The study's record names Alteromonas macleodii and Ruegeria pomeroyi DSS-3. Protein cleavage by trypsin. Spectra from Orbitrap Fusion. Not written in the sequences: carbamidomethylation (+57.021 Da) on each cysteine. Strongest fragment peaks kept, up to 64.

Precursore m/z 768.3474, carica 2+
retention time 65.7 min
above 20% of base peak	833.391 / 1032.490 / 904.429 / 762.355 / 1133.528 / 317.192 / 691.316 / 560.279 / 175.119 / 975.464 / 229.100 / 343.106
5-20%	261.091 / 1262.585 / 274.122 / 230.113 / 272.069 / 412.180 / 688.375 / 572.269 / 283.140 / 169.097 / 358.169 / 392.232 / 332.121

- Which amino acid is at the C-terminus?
  R, that is, arginine.

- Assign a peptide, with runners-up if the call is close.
  AAMETGAAAAMGADAAR
Confidence: near certain
Could also be: none

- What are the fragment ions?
  833.391 -> y9, 1032.490 -> y12, 904.429 -> y10, 762.355 -> y8, 1133.528 -> y13, 317.192 -> y3, 691.316 -> y7, 560.279 -> y6, 175.119 -> y1, 975.464 -> y11, 261.091 -> int ME, 1262.585 -> y14, 274.122 -> b3, 230.113 -> int TGA

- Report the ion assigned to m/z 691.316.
  m/z 691.316 is identified as y7, representing the last 7 residues (MGADAAR), charge 1+.

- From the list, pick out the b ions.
  b3.

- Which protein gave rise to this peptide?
  Haem-binding uptake Tiki superfamily ChaN domain-containing protein (SPO0407, Q5LWD5, Ruegeria pomeroyi), residues 133 to 149.